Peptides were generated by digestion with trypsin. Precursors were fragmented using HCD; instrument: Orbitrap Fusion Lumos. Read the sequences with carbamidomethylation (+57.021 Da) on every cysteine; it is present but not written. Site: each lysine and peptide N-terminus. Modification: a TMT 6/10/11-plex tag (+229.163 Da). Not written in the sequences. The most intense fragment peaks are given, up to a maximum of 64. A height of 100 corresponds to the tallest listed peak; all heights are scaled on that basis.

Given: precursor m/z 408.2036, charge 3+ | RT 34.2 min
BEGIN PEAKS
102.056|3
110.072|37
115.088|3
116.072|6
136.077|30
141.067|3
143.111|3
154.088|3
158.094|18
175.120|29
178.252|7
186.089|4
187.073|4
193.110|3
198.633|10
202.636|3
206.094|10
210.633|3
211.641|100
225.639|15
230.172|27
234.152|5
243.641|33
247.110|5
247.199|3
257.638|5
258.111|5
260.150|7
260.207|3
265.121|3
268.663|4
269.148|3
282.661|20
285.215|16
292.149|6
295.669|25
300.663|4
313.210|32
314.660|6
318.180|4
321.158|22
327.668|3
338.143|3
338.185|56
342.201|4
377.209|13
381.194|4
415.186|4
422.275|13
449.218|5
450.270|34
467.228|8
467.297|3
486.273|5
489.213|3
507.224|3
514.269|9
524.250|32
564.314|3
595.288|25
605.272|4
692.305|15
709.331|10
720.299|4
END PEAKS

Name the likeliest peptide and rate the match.
M(+15.99)HNAGEYR, very high

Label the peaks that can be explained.
102.056 = Imm-E | 110.072 = Imm-H | 136.077 = Imm-Y | 158.094 = y1-NH3 | 175.120 = y1 | 186.089 = NA internal | 187.073 = GE internal | 230.172 = cleaved tag | 257.638 = b2^2 | 258.111 = AGE internal | 314.660 = b3^2 | 321.158 = y2-NH3 | 338.185 = y2 | 377.209 = b1 | 415.186 = y7-NH3^2 | 449.218 = y3-H2O | 450.270 = b2-CH4SO | 467.228 = y3 | 486.273 = a2 | 507.224 = y4-NH3 | 514.269 = b2 | 524.250 = y4 | 564.314 = b3-CH4SO | 595.288 = y5 | 692.305 = y6-NH3 | 709.331 = y6

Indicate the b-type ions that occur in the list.
b1, b2 and b3.

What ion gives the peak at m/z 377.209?
m/z 377.209 is labelled b1, which refers to the first residue (M), charge 1+.